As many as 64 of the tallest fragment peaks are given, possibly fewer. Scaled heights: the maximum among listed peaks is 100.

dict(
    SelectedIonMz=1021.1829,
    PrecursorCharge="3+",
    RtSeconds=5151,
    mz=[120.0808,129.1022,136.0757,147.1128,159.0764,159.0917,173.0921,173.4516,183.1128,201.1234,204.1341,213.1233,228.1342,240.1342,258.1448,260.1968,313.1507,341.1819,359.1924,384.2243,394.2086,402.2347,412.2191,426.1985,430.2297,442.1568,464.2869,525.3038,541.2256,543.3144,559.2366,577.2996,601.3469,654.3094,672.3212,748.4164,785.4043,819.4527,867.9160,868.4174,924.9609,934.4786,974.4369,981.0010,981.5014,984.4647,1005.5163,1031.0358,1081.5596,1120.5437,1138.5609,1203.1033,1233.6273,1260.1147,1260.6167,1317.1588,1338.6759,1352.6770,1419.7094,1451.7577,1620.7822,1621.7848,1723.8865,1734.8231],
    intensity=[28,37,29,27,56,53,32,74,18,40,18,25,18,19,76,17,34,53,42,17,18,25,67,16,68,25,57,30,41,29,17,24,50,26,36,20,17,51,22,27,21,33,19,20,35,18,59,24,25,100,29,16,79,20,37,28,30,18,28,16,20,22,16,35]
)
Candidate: TGVTALDDQTVLINSNWLDADAFHGFIK
How sure: 99%
Molecular formula: C138H209N35O44
Monoisotopic mass: 3060.5193 Da
Precursor mass error: +2.5 ppm
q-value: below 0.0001
Observed mass: 3060.527 Da
Ions assigned:
147.1128  y1 +K
260.1968  y2 +I
204.1341  y3++ +F
464.2869  y4 +G
601.3469  y5 +H
748.4164  y6 +F
819.4527  y7 +A
934.4786  y8 +D
1005.5163  y9 +A
1120.5437  y10 +D
1233.6273  y11 +L
1419.7094  y12 +W
1620.7822  y14 +SN
1734.8231  y15 +N
867.9160  y15++
981.0010  y17++ +LI
1260.1147  y22++
159.0764  b2 +TG
258.1448  b3 +V
359.1924  b4 +T
430.2297  b5 +A
543.3144  b6 +L
129.1022  y1-H2O
240.1342  b3-H2O
341.1819  b4-H2O
412.2191  b5-H2O
525.3038  b6-H2O
984.4647  b10-H2O
402.2347  a5
173.0921  int. TA
183.1128  int. VT-H2O
201.1234  int. VT
228.1342  int. IN
120.0808  Imm-F
159.0917  Imm-W
868.4174  y15++ M+1
981.5014  y17++ M+1
1260.6167  y22++ M+1
1621.7848  y14 M+1

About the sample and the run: The study's record names Sulfurospirillum multivorans and Sulfurospirillum cavolei NBRC 109482. Digestion of the proteins employed trypsin. The instrument in this experiment was Orbitrap Fusion; ions were fragmented by HCD.